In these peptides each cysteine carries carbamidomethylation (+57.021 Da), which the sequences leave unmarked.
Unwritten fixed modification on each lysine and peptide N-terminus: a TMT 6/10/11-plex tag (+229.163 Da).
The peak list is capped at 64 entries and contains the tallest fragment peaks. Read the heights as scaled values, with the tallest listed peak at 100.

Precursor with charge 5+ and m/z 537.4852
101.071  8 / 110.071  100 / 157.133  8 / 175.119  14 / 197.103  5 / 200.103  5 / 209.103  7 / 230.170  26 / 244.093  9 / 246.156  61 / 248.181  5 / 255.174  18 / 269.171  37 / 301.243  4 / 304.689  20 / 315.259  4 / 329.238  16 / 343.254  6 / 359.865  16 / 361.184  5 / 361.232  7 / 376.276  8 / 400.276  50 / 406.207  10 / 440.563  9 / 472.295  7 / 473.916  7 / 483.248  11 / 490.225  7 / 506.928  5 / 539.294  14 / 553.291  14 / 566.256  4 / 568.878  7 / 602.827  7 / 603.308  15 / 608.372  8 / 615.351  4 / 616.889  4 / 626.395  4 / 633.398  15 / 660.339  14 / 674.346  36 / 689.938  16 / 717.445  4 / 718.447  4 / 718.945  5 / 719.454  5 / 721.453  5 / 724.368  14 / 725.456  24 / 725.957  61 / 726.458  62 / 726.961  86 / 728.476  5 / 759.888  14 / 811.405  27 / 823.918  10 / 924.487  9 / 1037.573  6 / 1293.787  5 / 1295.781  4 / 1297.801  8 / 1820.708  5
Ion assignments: 101.071 (imm Q), 110.071 (imm H), 175.119 (y1), 200.103 (int QA), 209.103 (int AH), 230.170 (tag ion), 244.093 (int DQ), 246.156 (y2), 269.171 (b3^2), 301.243 (a1), 304.689 (b4^2), 329.238 (b1), 361.184 (y3), 361.232 (b5^2), 400.276 (b2), 406.207 (y7^2), 440.563 (b10^3), 483.248 (b11^3), 490.225 (y4), 506.928 (b12^3), 553.291 (b8^2), 602.827 (b9^2), 603.308 (y5), 608.372 (b4), 660.339 (b10^2), 674.346 (y6), 721.453 (b5), 724.368 (b11^2), 759.888 (b12^2), 811.405 (y7), 823.918 (b13^2), 924.487 (y8), 1037.573 (y9)
Best hit: VAHALCSHVDQAQLLHALEDAR, 0.99
Modifications: only the fixed ones
Molecular formula: C112[13C]4H188N35[15N]O35S
Calculated mass: 2682.3863 Da
Mass error: +1.2 ppm
Share of listed intensity explained: 58%
Cleavages seen: 19 of 21
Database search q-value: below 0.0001
Measured neutral mass: 2682.390 Da

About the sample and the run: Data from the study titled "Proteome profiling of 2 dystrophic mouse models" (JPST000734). The sample originates from Mus musculus. Proteins were cut into peptides with trypsin. Spectra were recorded on Q Exactive using HCD fragmentation.